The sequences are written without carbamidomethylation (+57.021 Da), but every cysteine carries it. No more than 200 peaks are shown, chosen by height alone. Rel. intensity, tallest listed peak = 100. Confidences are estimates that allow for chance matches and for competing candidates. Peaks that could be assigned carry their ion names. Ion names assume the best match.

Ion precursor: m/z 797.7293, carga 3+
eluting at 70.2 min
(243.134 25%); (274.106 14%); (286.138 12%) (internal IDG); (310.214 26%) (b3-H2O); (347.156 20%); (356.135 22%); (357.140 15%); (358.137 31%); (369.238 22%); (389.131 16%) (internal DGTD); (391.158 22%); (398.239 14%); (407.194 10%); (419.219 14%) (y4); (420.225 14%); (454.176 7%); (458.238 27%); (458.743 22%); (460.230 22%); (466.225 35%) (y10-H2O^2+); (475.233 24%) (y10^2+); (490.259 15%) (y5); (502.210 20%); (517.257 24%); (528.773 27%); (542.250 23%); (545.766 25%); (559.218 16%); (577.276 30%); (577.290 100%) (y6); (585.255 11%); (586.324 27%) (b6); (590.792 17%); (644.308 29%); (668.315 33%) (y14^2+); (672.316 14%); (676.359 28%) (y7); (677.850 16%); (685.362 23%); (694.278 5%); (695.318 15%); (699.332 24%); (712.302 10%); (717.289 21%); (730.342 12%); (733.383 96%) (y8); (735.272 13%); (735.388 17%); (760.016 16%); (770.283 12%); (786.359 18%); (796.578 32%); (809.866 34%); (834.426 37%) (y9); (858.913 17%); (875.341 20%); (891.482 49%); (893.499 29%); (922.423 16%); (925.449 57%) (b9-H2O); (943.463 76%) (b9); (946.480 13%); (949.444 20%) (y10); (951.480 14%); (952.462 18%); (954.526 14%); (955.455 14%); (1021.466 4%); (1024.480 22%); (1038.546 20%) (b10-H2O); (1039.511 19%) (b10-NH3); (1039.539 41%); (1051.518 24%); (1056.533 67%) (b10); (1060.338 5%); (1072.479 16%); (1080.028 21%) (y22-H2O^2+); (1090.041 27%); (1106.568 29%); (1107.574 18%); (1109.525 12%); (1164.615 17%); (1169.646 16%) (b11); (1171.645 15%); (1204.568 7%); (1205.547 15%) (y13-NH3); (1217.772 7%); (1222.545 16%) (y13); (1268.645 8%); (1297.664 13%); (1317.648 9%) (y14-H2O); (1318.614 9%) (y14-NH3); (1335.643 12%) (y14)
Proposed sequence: ITIGSNGNWIIDGTDTGVSASGQK
How sure: high
Alternative assignments: none
Chemical formula: C101H163N29O38
Theoretical neutral mass: 2390.1714 Da
Share of listed intensity explained: 39%
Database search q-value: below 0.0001
From protein: Type IV secretion system putative lipoprotein virB7 (SAMN05444388_10113, A0A1M5FMN5)
Protein's organism: Flavobacterium johnsoniae
Observed mass: 2390.166 Da
Order not fixed by the main ion series: I1-N6, G7-W9, D12-T14, S21-K24

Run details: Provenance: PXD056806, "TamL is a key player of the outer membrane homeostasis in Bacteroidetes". The sample originates from Flavobacterium johnsoniae. Sample conditions: medium: CYE medium. Proteins were digested with trypsin. Measured on timsTOF Pro.